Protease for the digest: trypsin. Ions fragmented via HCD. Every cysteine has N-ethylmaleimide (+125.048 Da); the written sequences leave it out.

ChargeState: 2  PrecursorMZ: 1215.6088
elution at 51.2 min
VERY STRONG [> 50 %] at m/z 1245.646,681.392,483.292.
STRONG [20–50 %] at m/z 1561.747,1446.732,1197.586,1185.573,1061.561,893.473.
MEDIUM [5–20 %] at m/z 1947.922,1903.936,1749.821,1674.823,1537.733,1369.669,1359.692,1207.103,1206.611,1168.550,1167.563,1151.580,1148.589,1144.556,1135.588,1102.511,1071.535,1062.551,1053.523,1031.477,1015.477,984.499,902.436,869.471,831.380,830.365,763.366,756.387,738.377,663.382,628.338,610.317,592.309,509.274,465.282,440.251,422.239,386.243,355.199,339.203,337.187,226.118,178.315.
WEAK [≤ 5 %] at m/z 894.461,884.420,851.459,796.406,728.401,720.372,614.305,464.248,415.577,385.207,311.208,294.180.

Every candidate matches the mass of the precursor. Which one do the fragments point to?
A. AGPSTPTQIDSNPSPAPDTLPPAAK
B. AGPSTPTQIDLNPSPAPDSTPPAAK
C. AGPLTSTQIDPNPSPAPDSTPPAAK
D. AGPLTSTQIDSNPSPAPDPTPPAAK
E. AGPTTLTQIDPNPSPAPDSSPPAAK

Best fit: D
The b and y ion matches total 5 for A, 5 for B, 15 for C, 27 for D and 5 for E.

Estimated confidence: secure, 99%
Identified fragments: y4 386.243, y5 483.292, y7 681.392, y8 796.406, y9 893.473, y11 1061.561, y12 1148.589, y13 1245.646, y14 1359.692, y15 1446.732, y16 1561.747, y17 1674.823, y19 1903.936, y23++ 1151.580, b3 226.118, b4 339.203, b5 440.251, b7 628.338, b8 756.387, b9 869.471, b10 984.499, b11 1071.535, b12 1185.573, b14 1369.669, b16 1537.733, b18 1749.821, b20 1947.922, y7-H2O 663.382, b5-H2O 422.239, b6-H2O 509.274, b7-H2O 610.317, b8-H2O 738.377, b9-H2O 851.459, b11-H2O 1053.523, b12-H2O 1167.563, b12-NH3 1168.550, a4 311.208, parent-H2O++ 1206.611, parent-NH3++ 1207.103, int PPAA 337.187, int PTPPA 464.248